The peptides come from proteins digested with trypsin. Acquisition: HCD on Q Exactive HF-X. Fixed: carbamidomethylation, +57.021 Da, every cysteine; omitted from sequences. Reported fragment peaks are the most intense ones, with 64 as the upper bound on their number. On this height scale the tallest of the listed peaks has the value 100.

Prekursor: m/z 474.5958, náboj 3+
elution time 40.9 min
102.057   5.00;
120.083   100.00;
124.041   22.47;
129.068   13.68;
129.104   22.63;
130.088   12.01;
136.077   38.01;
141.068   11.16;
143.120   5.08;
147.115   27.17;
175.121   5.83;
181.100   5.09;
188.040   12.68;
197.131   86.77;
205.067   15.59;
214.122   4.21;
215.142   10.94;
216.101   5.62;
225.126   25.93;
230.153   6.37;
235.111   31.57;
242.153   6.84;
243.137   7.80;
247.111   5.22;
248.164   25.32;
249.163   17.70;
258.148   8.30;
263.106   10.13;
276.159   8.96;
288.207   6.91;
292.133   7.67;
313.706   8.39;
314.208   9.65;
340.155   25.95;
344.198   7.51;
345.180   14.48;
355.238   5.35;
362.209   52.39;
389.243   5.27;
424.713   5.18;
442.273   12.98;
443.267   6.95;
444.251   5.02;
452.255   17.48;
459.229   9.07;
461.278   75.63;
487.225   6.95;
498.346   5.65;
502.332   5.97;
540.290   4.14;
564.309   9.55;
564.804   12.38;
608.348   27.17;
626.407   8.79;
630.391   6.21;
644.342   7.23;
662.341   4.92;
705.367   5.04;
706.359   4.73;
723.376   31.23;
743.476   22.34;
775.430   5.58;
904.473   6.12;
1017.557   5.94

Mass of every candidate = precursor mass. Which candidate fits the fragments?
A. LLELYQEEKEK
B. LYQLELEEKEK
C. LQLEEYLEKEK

B
Series b and y, matched ions: 3 for A, 6 for B and 4 for C.

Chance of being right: 98%
Matched peaks:
136.077 → imm. Y
147.115 → y1
129.104 → y1-H2O
249.163 → a2
564.804 → b9-H2O 2+
130.088 → y1-NH3
564.309 → y9-H2O 2+
276.159 → y2
258.148 → y2-H2O
904.473 → y7
1017.557 → y8
775.430 → y6
102.057 → imm. E
662.341 → y5